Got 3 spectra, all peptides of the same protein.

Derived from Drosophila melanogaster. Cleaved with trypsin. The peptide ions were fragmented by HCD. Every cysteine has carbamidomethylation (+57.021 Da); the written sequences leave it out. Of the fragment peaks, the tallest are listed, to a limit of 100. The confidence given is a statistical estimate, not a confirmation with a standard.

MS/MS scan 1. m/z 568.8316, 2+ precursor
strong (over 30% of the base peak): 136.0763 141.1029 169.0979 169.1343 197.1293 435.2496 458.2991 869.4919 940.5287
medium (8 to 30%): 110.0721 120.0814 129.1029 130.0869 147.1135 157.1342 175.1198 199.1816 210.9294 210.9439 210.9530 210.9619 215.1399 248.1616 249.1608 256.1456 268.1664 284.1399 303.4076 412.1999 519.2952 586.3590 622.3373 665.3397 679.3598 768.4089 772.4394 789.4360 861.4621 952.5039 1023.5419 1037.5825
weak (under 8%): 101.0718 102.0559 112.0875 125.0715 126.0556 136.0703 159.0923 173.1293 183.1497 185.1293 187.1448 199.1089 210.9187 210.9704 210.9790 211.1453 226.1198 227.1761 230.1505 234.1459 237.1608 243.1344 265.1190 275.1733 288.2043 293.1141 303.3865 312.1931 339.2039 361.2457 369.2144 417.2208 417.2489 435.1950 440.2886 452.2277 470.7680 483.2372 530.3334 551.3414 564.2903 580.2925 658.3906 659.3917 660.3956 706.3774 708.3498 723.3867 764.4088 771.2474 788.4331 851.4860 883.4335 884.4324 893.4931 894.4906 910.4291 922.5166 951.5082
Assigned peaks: y1+ +K (147.11) | y2+ +T (248.16) | y3+ +I (361.25) | y4+ +P (458.30) | y5+ +Q (586.36) | y6+ +W (772.44) | y7+ +P (869.49) | y7++ (435.25) | y8+ +A (940.53) | y8++ (470.77) | y9+ +P (1037.58) | y9++ (519.30) | b2+ +VP (197.13) | b3+ +A (268.17) | b6+ +PWQ (679.36) | y1-H2O+ (129.10) | y1-NH3+ (130.09) | y2-H2O+ (230.15) | y4-H2O+ (440.29) | y7-H2O+ (851.49) | y8-H2O+ (922.52) | a2+ (169.13) | internal PA-CO (141.10) | internal PA (169.10) | internal PI-CO (183.15) | internal IT-CO (187.14) | internal PI (211.15) | internal IT (215.14) | internal QP (226.12) | internal PW-CO (256.15) | internal PW (284.14) | internal PIT (312.19) | internal QPI (339.20) | internal PWQ (412.20) | internal PAPW (452.23) | internal APWQ (483.24) | internal PAPWQ (580.29) | internal PWQPI (622.34) | internal PWQPIT (723.39) | Imm-Q (101.07) | Imm-W (159.09)
Best hit: VPAPWQPITK, very high, 99%

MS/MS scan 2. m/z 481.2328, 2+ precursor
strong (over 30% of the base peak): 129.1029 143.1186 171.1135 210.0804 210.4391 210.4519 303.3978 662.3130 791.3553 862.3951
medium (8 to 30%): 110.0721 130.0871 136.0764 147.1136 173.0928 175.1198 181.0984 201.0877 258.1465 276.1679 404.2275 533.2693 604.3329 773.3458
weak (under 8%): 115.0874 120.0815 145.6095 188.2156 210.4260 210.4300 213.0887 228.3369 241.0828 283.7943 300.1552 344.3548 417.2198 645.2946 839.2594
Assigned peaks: y1+ +R (175.12) | y2+ +T (276.17) | y3+ +Q (404.23) | y4+ +E (533.27) | y5+ +E (662.31) | y6+ +E (791.36) | y7+ +A (862.40) | b2+ +VA (171.11) | b3+ +E (300.16) | y6-H2O+ (773.35) | a2+ (143.12) | internal AE-CO (173.09) | internal AE (201.09)
Best hit: VAEEEQTR, high, 90%

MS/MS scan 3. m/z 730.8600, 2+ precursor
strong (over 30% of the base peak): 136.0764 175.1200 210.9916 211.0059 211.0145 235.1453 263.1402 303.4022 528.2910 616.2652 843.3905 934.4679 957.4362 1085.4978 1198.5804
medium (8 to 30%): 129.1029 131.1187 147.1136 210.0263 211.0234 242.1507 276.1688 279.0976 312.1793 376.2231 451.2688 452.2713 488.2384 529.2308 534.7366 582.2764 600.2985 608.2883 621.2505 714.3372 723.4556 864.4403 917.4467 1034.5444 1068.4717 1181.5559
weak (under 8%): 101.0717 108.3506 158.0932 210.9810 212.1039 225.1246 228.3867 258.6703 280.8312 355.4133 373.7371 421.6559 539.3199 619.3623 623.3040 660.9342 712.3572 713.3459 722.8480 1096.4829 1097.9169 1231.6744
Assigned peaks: y1+ +R (175.12) | y2+ +H (312.18) | y4+ +GC (529.23) | y5+ +S (616.27) | y7+ +NL (843.39) | y8+ +N (957.44) | y9+ +Q (1085.50) | y10+ +I (1198.58) | b2+ +YV (263.14) | b3+ +I (376.22) | y1-NH3+ (158.09) | y9-NH3+ (1068.47) | y9-NH3++ (534.74) | y10-NH3+ (1181.56) | a2+ (235.15) | internal IQ (242.15) | Imm-Q (101.07) | Imm-Y (136.08)
Best hit: YVIQNNLSGCHR, very high, 99%

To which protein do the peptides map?
Large ribosomal subunit protein uL16m (mRpL16, O46082).

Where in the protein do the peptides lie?
VPAPWQPITK (136-145), VAEEEQTR (212-219), YVIQNNLSGCHR (229-240).

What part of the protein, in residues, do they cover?
30 of 254 residues (12%).